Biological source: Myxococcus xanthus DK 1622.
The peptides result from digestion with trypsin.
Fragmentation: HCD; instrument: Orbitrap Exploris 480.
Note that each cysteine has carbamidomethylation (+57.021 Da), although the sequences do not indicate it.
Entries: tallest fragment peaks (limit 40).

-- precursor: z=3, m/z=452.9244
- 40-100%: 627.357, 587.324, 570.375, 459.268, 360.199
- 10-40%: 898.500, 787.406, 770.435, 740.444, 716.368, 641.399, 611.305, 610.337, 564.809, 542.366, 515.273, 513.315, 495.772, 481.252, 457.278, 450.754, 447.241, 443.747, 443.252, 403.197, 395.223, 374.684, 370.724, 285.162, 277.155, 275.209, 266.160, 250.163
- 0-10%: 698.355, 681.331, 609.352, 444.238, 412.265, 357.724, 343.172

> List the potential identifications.
KLSAGIAEQVQGR (99%)

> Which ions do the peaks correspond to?
343.172 (y3-NH3); 360.199 (y3); 457.278 (b5); 459.268 (y4); 587.324 (y5); 641.399 (b7); 698.355 (y6-H2O); 716.368 (y6); 770.435 (b8); 787.406 (y7); 898.500 (b9)

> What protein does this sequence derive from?
Polyprenyl synthase family protein (MXAN_3678, Q1D658), residues 318 to 330.

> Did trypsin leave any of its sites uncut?
1 (after K1).

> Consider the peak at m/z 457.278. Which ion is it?
Peak at m/z 457.278, assigned b5: the first 5 residues (KLSAG), charge 1+.

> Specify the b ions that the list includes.
b5, b7, b8 and b9.